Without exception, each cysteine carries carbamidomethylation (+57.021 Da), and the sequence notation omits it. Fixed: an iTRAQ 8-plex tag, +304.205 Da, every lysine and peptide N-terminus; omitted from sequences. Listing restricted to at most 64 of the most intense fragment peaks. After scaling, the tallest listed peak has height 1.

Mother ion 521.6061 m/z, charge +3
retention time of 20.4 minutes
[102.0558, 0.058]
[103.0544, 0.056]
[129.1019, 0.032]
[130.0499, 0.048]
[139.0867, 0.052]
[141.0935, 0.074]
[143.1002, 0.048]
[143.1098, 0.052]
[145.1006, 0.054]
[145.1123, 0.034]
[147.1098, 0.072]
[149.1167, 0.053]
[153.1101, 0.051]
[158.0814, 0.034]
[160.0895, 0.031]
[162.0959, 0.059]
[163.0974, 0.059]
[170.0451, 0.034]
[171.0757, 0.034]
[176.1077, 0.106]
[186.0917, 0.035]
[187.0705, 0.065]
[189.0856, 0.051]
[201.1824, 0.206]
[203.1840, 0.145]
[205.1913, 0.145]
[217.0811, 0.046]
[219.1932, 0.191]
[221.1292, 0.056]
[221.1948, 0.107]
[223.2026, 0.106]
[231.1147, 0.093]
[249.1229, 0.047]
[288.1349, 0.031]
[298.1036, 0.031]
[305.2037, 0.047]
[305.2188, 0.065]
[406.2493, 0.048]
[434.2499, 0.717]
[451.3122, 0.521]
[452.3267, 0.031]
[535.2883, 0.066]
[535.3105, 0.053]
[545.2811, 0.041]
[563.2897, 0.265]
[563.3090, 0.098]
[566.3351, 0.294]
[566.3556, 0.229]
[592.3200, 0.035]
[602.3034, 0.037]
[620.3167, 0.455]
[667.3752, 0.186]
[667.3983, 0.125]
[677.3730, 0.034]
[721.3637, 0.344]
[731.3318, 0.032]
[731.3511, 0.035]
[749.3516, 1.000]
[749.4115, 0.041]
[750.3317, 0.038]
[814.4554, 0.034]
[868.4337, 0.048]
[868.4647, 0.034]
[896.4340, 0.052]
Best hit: EEGEFTDK
Estimated probability: 0.99
Chemical formula: C54[13C]14H107N15[15N]2O24 | Precursor error: -7.7 ppm | Backbone bonds with an ion: 7 of 7 | Source protein: Titin (TTN, A0ABI8A553) | Protein's organism: Felis catus | Stretches of unproven order: none
Matched peaks: 451.3122 -> y1; 566.3351 -> y2; 667.3983 -> y3; 814.4554 -> y4; 434.2499 -> b1; 563.2897 -> b2; 620.3167 -> b3; 749.3516 -> b4; 896.4340 -> b5; 545.2811 -> b2-H2O; 602.3034 -> b3-H2O; 731.3511 -> b4-H2O; 406.2493 -> a1; 535.3105 -> a2; 592.3200 -> a3; 187.0705 -> internal-EG; 189.0856 -> internal-TD-CO; 217.0811 -> internal-TD

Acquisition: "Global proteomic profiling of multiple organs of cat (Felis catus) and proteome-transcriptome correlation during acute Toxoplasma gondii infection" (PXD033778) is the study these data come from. Sample from Felis catus. Sample conditions: time: 7 days post-infection. The digesting enzyme was trypsin. Acquisition was done on TripleTOF 5600.